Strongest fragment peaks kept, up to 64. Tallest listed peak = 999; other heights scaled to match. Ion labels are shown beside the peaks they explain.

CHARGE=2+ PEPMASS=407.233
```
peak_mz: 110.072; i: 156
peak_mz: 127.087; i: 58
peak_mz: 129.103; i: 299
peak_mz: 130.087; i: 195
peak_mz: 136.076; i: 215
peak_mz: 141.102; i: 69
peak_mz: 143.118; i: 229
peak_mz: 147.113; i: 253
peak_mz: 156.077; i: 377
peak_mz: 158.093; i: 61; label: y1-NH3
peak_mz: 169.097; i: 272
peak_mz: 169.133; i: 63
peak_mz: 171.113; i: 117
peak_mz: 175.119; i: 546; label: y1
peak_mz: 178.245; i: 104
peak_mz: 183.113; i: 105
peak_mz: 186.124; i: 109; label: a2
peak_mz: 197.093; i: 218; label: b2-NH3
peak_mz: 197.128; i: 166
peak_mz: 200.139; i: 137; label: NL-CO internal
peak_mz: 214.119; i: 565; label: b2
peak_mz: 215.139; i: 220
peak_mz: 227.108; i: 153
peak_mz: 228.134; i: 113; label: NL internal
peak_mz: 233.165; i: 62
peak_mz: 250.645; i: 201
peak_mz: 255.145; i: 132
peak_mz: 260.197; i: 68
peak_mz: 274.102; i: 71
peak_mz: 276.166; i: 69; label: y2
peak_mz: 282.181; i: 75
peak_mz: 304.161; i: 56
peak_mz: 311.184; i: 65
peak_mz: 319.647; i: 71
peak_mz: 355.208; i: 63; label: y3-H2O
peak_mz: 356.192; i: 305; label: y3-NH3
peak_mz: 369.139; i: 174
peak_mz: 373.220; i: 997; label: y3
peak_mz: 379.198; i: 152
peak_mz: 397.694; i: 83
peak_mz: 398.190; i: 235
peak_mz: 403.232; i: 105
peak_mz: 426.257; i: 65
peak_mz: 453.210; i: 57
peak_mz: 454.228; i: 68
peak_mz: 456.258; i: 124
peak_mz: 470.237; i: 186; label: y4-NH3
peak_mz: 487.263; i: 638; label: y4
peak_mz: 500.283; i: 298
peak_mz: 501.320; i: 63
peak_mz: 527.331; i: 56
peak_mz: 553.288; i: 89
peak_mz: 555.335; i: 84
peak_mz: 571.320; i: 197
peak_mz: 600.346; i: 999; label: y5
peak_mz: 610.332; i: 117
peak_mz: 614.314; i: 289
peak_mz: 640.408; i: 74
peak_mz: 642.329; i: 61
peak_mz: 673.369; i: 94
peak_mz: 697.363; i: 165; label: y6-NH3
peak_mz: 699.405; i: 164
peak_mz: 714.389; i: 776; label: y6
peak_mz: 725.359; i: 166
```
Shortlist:
  VNLNPTR (0.99)
PTMs: none
Explained intensity: 47%
Bond coverage: 6 of 6
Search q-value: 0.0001
Residues whose order the peaks leave open: none

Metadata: Material from Moorella thermoacetica ATCC 39073 was analysed. Sample details: strain: ATCC 39073. Digestion: trypsin. Acquired on Orbitrap Fusion Lumos with HCD.